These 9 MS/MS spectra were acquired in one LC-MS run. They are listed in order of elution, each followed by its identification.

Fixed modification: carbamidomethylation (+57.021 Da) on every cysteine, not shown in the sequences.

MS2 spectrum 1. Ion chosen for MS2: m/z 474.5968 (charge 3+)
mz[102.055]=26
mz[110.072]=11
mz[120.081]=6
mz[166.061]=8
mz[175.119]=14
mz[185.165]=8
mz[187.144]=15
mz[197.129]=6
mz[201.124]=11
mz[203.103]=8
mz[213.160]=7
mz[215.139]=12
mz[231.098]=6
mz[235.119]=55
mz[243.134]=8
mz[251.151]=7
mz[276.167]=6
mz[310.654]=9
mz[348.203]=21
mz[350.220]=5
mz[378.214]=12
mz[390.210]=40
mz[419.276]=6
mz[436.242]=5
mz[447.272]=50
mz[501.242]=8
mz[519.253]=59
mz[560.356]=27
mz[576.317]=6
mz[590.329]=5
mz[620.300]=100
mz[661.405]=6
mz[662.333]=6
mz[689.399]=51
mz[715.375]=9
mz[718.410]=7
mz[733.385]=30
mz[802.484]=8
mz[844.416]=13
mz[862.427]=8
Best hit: PHLVIELTENTR (high, 99%)
Formula: C62H104N18O20
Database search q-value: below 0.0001
Measured neutral mass: 1420.769 Da
Matched peaks: 175.12 (y1), 276.17 (y2), 390.21 (y3), 519.25 (y4), 620.30 (y5), 310.65 (y5++), 733.39 (y6), 862.43 (y7), 235.12 (b2), 348.20 (b3), 447.27 (b4), 560.36 (b5), 689.40 (b6), 802.48 (b7), 501.24 (y4-H2O), 715.38 (y6-H2O), 844.42 (y7-H2O), 419.28 (a4), 661.41 (a6), 185.17 (int LV-CO), 187.14 (int LT-CO), 197.13 (int LT-H2O), 203.10 (int TE-CO), 213.16 (int LV), 215.14 (int LT), 231.10 (int TE), 243.13 (int IE), 251.15 (int HL), 350.22 (int HLV), 102.06 (imm(E)), 110.07 (imm(H))

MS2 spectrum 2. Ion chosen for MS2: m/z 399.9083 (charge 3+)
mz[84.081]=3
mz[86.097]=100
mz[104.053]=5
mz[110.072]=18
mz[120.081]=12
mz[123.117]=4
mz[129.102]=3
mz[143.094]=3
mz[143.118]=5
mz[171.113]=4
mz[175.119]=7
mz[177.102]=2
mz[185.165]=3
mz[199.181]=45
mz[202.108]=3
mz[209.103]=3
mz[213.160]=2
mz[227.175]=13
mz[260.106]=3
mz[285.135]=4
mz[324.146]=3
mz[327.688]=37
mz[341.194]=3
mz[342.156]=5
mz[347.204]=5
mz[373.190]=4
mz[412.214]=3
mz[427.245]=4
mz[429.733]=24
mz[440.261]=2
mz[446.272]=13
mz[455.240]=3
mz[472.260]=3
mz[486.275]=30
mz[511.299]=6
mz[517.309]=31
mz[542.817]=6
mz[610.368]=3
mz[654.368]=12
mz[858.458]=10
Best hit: LLIGFHAVTAR (high, 99%)
Formula: C56H92N16O13
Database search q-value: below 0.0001
Measured neutral mass: 1196.703 Da
Matched peaks: 175.12 (y1), 347.20 (y3), 446.27 (y4), 517.31 (y5), 654.37 (y6), 327.69 (y6++), 858.46 (y8), 429.73 (y8++), 486.28 (y9++), 542.82 (y10++), 227.18 (b2), 199.18 (a2), 143.12 (int IG-CO), 171.11 (int IG), 209.10 (int HA), 285.14 (int FH), 342.16 (int GFH), 455.24 (int IGFH), 86.10 (imm(L/I)), 110.07 (imm(H)), 120.08 (imm(F))

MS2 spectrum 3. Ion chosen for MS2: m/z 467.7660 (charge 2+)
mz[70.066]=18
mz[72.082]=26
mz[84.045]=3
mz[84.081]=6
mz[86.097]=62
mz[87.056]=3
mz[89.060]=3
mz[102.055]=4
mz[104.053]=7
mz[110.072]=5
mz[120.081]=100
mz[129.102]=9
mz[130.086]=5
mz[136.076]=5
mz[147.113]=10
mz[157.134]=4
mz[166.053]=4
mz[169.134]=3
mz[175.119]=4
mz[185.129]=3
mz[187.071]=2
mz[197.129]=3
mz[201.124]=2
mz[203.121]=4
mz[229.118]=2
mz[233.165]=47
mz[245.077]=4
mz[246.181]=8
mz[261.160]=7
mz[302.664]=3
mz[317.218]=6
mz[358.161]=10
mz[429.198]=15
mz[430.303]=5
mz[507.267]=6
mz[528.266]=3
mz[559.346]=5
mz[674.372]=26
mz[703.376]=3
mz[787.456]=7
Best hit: FLDELAVK (high, 99%)
Formula: C44H71N9O13
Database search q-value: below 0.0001
Measured neutral mass: 933.517 Da
Matched peaks: 147.11 (y1), 246.18 (y2), 317.22 (y3), 430.30 (y4), 559.35 (y5), 674.37 (y6), 787.46 (y7), 261.16 (b2), 129.10 (y1-H2O), 130.09 (y1-NH3), 233.17 (a2), 157.13 (int LA-CO), 185.13 (int LA), 201.12 (int LD-CO), 229.12 (int LD), 245.08 (int DE), 358.16 (int LDE), 429.20 (int DELA), 72.08 (imm(V)), 84.05 (imm(E-H2O)), 84.08 (imm(K-NH3)), 86.10 (imm(L/I)), 102.06 (imm(E)), 120.08 (imm(F))

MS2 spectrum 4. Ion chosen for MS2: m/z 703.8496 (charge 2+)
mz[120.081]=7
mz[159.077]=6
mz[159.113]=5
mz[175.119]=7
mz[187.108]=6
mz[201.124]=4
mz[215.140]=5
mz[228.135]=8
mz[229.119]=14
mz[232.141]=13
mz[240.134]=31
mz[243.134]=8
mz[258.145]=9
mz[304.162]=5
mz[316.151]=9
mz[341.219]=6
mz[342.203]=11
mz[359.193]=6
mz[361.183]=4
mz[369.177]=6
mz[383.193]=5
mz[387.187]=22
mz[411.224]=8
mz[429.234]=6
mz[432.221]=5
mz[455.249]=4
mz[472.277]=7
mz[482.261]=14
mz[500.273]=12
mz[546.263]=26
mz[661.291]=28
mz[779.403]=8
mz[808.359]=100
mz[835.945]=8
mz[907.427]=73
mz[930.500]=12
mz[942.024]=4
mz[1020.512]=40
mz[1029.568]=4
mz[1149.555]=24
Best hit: ASVELVFDNAEGR (high, 99%)
Formula: C60H95N17O22
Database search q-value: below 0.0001
Measured neutral mass: 1405.685 Da
Matched peaks: 175.12 (y1), 232.14 (y2), 361.18 (y3), 432.22 (y4), 546.26 (y5), 661.29 (y6), 808.36 (y7), 907.43 (y8), 1020.51 (y9), 1149.56 (y10), 159.08 (b2), 258.15 (b3), 387.19 (b4), 500.27 (b5), 240.13 (b3-H2O), 369.18 (b4-H2O), 482.26 (b5-H2O), 359.19 (a4), 472.28 (a5), 159.11 (int SV-CO), 187.11 (int SV), 201.12 (int VE-CO), 215.14 (int EL-CO), 229.12 (int VE), 243.13 (int EL), 316.15 (int SVE), 342.20 (int VEL), 429.23 (int SVEL), 120.08 (imm(F))

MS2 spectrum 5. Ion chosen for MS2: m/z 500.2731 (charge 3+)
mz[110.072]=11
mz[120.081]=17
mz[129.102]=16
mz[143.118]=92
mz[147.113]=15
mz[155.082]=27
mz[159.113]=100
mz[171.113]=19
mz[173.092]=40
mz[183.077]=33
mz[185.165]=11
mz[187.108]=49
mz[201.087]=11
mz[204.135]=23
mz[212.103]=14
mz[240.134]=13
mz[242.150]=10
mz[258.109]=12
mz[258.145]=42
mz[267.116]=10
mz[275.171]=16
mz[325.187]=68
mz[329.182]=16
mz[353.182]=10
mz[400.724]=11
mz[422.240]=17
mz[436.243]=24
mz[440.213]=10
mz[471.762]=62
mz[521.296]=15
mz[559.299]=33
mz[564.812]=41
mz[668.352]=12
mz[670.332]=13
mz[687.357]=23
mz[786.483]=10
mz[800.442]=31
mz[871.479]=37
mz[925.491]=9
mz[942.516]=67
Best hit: EAGISVAALQHFAGK (high, 99%)
Formula: C67H107N19O20
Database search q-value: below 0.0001
Measured neutral mass: 1497.797 Da
Matched peaks: 147.11 (y1), 204.14 (y2), 275.17 (y3), 422.24 (y4), 559.30 (y5), 687.36 (y6), 800.44 (y7), 400.72 (y7++), 871.48 (y8), 436.24 (y8++), 942.52 (y9), 471.76 (y9++), 521.30 (y10++), 564.81 (y11++), 201.09 (b2), 258.11 (b3), 129.10 (y1-H2O), 187.11 (y2-NH3), 258.15 (y3-NH3), 670.33 (y6-NH3), 925.49 (y9-NH3), 183.08 (b2-H2O), 353.18 (b4-H2O), 440.21 (b5-H2O), 173.09 (a2), 143.12 (int GI-CO), 171.11 (int GI), 242.15 (int LQ), 329.18 (int AGIS), 110.07 (imm(H)), 120.08 (imm(F))

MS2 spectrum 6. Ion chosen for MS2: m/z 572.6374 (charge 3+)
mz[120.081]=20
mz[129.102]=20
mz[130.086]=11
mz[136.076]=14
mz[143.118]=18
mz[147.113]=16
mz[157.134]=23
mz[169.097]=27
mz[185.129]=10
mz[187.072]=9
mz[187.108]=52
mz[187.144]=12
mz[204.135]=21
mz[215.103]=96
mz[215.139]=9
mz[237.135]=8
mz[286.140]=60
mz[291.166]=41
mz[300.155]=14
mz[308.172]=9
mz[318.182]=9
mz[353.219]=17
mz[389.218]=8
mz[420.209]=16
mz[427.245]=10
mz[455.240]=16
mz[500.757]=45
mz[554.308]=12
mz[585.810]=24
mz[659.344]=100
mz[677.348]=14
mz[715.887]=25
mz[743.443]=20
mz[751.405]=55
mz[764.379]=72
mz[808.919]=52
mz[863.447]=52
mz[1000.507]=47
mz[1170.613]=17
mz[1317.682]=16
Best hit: VDAIFGLHVSSGIESGK (high, 99%)
Formula: C76H122N20O25
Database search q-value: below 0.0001
Measured neutral mass: 1714.890 Da
Matched peaks: 147.11 (y1), 204.14 (y2), 291.17 (y3), 420.21 (y4), 677.35 (y7), 764.38 (y8), 863.45 (y9), 1000.51 (y10), 500.76 (y10++), 1170.61 (y12), 585.81 (y12++), 1317.68 (y13), 659.34 (y13++), 715.89 (y14++), 751.41 (y15++), 808.92 (y16++), 215.10 (b2), 286.14 (b3), 129.10 (y1-H2O), 130.09 (y1-NH3), 187.11 (a2), 157.13 (int AI-CO), 185.13 (int AI), 187.07 (int DA), 237.14 (int HV), 300.16 (int DAI), 308.17 (int GLH), 318.18 (int IFG), 389.22 (int AIFG), 455.24 (int FGLH), 120.08 (imm(F))

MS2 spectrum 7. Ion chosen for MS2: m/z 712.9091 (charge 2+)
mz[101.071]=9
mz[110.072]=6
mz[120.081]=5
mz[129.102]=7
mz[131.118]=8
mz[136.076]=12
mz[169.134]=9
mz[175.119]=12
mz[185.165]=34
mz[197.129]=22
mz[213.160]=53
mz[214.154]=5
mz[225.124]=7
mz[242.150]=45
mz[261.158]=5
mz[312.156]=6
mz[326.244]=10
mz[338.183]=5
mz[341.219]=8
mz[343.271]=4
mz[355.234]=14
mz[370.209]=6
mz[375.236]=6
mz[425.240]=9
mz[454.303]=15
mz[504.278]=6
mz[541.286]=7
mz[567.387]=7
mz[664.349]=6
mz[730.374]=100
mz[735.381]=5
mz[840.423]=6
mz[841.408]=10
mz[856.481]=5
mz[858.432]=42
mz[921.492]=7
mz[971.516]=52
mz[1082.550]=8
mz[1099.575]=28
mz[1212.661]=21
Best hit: LVIQLQPEESIR (high, 99%)
Formula: C63H109N17O20
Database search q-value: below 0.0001
Measured neutral mass: 1423.804 Da
Matched peaks: 175.12 (y1), 375.24 (y3), 504.28 (y4), 730.37 (y6), 858.43 (y7), 971.52 (y8), 1099.58 (y9), 1212.66 (y10), 213.16 (b2), 326.24 (b3), 454.30 (b4), 567.39 (b5), 840.42 (y7-H2O), 841.41 (y7-NH3), 1082.55 (y9-NH3), 541.29 (y9-H2O++), 185.17 (a2), 214.15 (int IQ-CO), 242.15 (int IQ), 341.22 (int VIQ), 355.23 (int IQL), 370.21 (int QLQ), 101.07 (imm(Q))

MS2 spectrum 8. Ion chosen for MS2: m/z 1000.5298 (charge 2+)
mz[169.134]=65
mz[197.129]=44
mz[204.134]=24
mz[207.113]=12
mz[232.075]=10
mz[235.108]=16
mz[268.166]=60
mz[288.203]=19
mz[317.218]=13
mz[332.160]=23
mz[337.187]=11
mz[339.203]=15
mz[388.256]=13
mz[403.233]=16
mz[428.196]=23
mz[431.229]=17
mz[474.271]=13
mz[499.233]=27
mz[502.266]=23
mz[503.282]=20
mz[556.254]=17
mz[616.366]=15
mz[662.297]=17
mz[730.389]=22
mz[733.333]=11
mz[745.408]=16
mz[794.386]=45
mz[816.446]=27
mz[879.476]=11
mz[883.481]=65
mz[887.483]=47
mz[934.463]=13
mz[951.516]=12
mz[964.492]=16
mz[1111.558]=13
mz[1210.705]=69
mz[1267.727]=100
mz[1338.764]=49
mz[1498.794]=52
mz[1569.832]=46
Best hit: YAPVACAGPLLAAEIDALGK (high, 99%)
Formula: C90H146N22O27S
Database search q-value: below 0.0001
Measured neutral mass: 1999.045 Da
Matched peaks: 204.13 (y2), 317.22 (y3), 388.26 (y4), 503.28 (y5), 616.37 (y6), 745.41 (y7), 816.45 (y8), 887.48 (y9), 1210.71 (y12), 1267.73 (y13), 1338.76 (y14), 1498.79 (y15), 1569.83 (y16), 883.48 (y18++), 235.11 (b2), 332.16 (b3), 431.23 (b4), 502.27 (b5), 662.30 (b6), 733.33 (b7), 207.11 (a2), 403.23 (a4), 474.27 (a5), 169.13 (int PV-CO), 197.13 (int PV), 232.08 (int AC), 268.17 (int APV), 339.20 (int APVA), 428.20 (int PVAC), 499.23 (int PVACA), 556.25 (int PVACAG)

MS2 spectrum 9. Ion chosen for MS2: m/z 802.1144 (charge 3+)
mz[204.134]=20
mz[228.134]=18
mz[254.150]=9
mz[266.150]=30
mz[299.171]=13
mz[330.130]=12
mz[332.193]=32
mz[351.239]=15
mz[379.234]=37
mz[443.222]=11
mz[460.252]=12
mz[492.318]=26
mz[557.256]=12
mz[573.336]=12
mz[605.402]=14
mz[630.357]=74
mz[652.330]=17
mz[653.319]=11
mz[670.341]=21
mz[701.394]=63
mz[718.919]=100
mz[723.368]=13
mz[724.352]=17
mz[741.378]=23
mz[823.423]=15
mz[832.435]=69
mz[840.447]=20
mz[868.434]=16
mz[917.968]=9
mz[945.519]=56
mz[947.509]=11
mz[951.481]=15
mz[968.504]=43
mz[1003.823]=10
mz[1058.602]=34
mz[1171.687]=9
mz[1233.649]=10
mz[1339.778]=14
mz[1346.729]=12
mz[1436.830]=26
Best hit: EAELNLAVQPPAIILMAGLQGAGK (high, 99%)
Formula: C107H182N28O32S
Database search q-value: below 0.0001
Measured neutral mass: 2403.321 Da
Matched peaks: 204.13 (y2), 332.19 (y4), 460.25 (y5), 573.34 (y6), 630.36 (y7), 701.39 (y8), 832.44 (y9), 945.52 (y10), 1058.60 (y11), 1171.69 (y12), 1339.78 (y14), 1436.83 (y15), 718.92 (y15++), 330.13 (b3), 557.26 (b5), 670.34 (b6), 741.38 (b7), 840.45 (b8), 968.50 (b9), 1233.65 (b12), 1346.73 (b13), 652.33 (b6-H2O), 653.32 (b6-NH3), 723.37 (b7-H2O), 724.35 (b7-NH3), 823.42 (b8-NH3), 951.48 (b9-NH3), 228.13 (int LN), 266.15 (int PPA), 299.17 (int NLA), 379.23 (int PPAI), 492.32 (int PPAII), 605.40 (int PPAIIL)

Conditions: The sample was taken from Cupriavidus necator H16. Sample conditions: strain: H16 (DSM 428); genome: GCA_000009285.2; material: whole cells; setting: chemostat steady state; medium: minimal medium, ammonium limitation (fructose carbon source); dilution rate: 0.25 per hour. Proteins were subjected to digestion with trypsin. Acquired on Q Exactive HF with HCD.